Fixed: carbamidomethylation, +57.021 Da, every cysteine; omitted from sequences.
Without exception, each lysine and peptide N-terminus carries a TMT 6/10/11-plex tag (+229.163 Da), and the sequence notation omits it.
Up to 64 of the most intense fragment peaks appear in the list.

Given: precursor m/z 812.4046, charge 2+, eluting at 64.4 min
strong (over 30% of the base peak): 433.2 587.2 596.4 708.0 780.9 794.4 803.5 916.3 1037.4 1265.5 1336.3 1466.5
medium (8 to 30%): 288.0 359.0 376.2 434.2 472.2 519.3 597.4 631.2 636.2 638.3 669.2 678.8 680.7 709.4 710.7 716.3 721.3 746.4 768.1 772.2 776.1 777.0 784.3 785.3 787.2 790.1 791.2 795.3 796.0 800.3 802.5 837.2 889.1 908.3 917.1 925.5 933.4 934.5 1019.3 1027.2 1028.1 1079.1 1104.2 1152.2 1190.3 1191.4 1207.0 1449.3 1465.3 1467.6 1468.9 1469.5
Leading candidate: ELDEAEYQEIR (99%)
Molecular formula: C67[13C]4H111N16[15N]O26; Calculated mass: 1622.7991 Da; Precursor mass error: -2.7 ppm; Bonds covered: 7 of 10; Measured neutral mass: 1622.795 Da; Residues the ladder does not order: Y7-E9, I10-R11
Fragment annotation: 288.0: y(2)+; 359.0: b(1)+; 472.2: b(2)+; 519.3: y(8)++; 587.2: b(3)+; 708.0: y(5)+; 716.3: b(4)+; 787.2: b(5)+; 803.5: precursor-H2O++; 837.2: y(6)+; 908.3: y(7)+; 916.3: b(6)+; 917.1: b(6)+ iso1; 1019.3: y(8)-H2O+; 1037.4: y(8)+; 1152.2: y(9)+; 1190.3: b(8)-NH3+; 1265.5: y(10)+; 1336.3: b(9)+

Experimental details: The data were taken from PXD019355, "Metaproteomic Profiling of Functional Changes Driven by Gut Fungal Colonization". Sample: Mus musculus. Jejunal tissue lysed by bead-beating, trypsin digested, TMT 6-plex labelled, C18 nanoLC 120 min gradient, Orbitrap Fusion Lumos with MS2 and MS3 (SPS) acquisition. Conditions of this sample: material: jejunal tissue. Proteins were digested with trypsin. The measurements used Orbitrap Fusion Lumos as the mass spectrometer and CID for fragmentation. Fragment m/z values are accurate only to about 0.5.